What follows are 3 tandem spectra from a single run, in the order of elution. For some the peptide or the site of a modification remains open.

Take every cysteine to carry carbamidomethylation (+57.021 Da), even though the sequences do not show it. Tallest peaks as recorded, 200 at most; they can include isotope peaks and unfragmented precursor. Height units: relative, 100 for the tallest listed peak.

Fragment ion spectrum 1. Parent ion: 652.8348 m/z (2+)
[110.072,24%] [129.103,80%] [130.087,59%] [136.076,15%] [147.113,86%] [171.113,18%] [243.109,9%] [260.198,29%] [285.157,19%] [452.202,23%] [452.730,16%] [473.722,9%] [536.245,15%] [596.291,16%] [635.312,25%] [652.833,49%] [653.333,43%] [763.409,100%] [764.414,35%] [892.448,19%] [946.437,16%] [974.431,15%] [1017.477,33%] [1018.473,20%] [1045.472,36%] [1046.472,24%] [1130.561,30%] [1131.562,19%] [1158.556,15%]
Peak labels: y1 = 147.113; y2 = 260.198; y9 = 892.448; y12++ = 596.291; b2 = 171.113; b3 = 285.157; b10 = 974.431; b11 = 1045.472; b12 = 1158.556; y1-H2O = 129.103; y1-NH3 = 130.087; a10 = 946.437; a11 = 1017.477; a12 = 1130.561; prec++ = 652.833; NQ internal = 243.109; prec++ M+1 = 653.333; a11 M+1 = 1018.473; b11 M+1 = 1046.472; a12 M+1 = 1131.562
Interpretation: LGNQEPGGQAALK, carrying a sodium ion in place of a proton (+21.982 Da) at an undetermined site (90%)

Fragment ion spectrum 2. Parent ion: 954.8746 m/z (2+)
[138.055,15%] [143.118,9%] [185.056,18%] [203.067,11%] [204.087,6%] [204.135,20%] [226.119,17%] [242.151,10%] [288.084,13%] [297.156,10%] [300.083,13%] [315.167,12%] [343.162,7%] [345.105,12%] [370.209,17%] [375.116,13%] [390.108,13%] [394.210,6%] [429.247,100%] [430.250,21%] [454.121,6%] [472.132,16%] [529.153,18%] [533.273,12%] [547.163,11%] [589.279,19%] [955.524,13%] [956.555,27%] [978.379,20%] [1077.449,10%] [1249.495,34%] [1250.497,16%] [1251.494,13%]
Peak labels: no assignments
Interpretation: unidentified

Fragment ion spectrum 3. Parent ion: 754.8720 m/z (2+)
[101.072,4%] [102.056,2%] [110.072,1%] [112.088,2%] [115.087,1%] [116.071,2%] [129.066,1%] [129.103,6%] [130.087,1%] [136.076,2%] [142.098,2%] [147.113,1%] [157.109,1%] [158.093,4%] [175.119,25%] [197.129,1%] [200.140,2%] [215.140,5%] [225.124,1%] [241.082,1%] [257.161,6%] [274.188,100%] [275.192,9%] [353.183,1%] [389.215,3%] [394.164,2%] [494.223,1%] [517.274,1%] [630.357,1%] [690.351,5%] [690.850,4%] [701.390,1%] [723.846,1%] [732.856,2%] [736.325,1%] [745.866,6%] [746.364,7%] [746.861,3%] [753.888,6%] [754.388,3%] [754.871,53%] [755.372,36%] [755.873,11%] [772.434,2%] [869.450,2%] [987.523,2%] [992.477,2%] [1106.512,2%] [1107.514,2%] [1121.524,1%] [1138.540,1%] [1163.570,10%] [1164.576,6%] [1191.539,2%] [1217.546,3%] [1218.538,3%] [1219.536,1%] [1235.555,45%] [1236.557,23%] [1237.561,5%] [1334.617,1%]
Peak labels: y1 = 175.119; y2 = 274.188; y3 = 389.215; y4 = 517.274; y5 = 630.357; y6 = 701.390; y7 = 772.434; y9 = 987.523; y10 = 1138.540; y12++ = 690.351; b9 = 992.477; b11 = 1235.555; b12 = 1334.617; y1-H2O = 157.109; y1-NH3 = 158.093; y2-NH3 = 257.161; y8-NH3 = 869.450; y10-NH3 = 1121.524; b2-H2O = 225.124; b3-H2O = 353.183; b11-H2O = 1217.546; a1 = 102.056; a2 = 215.140; prec-H2O++ = 745.866; prec-NH3++ = 746.364; prec++ = 754.871; LQE(+21.98)T internal = 494.223; Q immonium = 101.072; R-NH3 immonium = 112.088; y2 M+1 = 275.192; y12++ M+1 = 690.850; prec-NH3++ M+1 = 746.861; prec++ M+1 = 755.372; prec++ M+2 = 755.873; b11 M+1 = 1236.557; b11 M+2 = 1237.561
Interpretation: ELQETNAALQDVR and a sodium ion in place of a proton (+21.982 Da), position not fixed by the fragments (90%)

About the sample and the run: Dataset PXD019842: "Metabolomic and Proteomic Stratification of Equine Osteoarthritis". Sample organism: Equus caballus. Experimental condition: material: synovial fluid; extract: ProteoMiner depleted. The sample was digested using trypsin. Mass spectrometer used: Q Exactive.